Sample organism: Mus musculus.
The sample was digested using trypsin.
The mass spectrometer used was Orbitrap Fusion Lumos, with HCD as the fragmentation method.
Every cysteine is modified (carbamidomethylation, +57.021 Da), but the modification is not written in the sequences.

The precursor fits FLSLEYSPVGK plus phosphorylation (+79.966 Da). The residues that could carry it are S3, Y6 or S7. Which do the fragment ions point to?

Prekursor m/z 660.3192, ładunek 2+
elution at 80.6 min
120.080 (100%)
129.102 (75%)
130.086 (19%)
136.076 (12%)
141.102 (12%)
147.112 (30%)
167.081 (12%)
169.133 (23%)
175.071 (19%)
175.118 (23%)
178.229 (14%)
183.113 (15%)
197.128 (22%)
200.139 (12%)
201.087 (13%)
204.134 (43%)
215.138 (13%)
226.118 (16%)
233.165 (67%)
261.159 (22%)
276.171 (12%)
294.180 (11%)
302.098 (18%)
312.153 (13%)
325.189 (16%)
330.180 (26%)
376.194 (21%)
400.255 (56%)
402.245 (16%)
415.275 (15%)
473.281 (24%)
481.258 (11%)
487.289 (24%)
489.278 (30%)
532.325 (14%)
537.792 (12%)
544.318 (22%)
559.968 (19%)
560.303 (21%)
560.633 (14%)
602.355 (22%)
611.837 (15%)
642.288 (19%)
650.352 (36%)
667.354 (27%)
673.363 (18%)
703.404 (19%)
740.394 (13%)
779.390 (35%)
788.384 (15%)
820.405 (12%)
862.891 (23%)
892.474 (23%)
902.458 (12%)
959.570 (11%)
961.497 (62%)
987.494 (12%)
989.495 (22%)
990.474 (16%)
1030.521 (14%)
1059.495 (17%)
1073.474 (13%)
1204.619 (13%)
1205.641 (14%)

The site is S3, that is, FLS(ph)LEYSPVGK. y6 at 650.352, y7 at 779.390 and y8 at 892.474: consistent with S3, not with Y6. S3, not S7, is consistent with y5 at 487.289, y6 at 650.352 and y7 at 779.390.

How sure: near certain
Fragment assignments: {"y1": 147.112, "y2": 204.134, "y4": 400.255, "y5": 487.289, "y6": 650.352, "y7": 779.390, "y8": 892.474, "b2": 261.159, "y1-H2O": 129.102, "y1-NH3": 130.086, "y9-H3PO4": 961.497, "y10-H3PO4 2+": 537.792, "b3-H3PO4": 330.180, "a2": 233.165, "internal-PV-CO": 169.133, "internal-PV": 197.128, "immonium F": 120.080, "immonium Y": 136.076}